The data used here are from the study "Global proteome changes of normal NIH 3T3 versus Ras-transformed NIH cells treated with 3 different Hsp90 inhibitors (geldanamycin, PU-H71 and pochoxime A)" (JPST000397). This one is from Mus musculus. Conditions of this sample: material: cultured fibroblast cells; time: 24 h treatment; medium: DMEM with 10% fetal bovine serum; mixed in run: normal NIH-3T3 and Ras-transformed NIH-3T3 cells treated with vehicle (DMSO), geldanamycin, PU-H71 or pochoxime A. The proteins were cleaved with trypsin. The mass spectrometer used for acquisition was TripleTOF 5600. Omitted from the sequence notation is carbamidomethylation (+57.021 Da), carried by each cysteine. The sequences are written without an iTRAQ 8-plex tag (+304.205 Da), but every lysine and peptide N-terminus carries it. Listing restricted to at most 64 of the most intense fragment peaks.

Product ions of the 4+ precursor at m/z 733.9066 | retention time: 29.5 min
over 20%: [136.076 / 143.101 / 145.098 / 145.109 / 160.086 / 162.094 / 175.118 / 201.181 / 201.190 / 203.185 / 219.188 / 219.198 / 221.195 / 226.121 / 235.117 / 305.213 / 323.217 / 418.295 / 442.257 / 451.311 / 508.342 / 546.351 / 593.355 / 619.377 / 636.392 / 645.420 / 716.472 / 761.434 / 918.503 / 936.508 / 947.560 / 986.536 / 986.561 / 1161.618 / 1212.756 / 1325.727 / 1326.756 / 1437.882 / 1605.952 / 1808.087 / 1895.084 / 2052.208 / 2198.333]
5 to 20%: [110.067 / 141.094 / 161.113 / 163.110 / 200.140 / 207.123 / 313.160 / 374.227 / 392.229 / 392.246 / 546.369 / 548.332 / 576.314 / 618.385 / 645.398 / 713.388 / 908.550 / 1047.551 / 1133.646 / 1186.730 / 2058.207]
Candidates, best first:
1. LQVASDENYKDPTNLQGK (confidence 0.99)
Modified residues: only the fixed ones; Monoisotopic mass: 2931.6070 Da; Error: -3.3 ppm; Intensity explained: 31%; Bonds covered: 11 of 17; Protein: Spectrin alpha chain, non-erythrocytic 1 (Sptan1, P16546); Location: 64-81; Protein's organism: Mus musculus; Residues the ladder does not order: S5-D6, Y9-D11, P12-L15
Assignments: 136.076 is immonium Y, 305.213 is whole tag, 418.295 is b1, 451.311 is y1, 508.342 is y2, 546.351 is b2, 618.385 is y3-H2O, 619.377 is y3-NH3, 636.392 is y3, 645.420 is b3, 716.472 is b4, 918.503 is b6, 936.508 is b11 2+, 947.560 is y6-NH3, 1047.551 is b7, 1161.618 is b8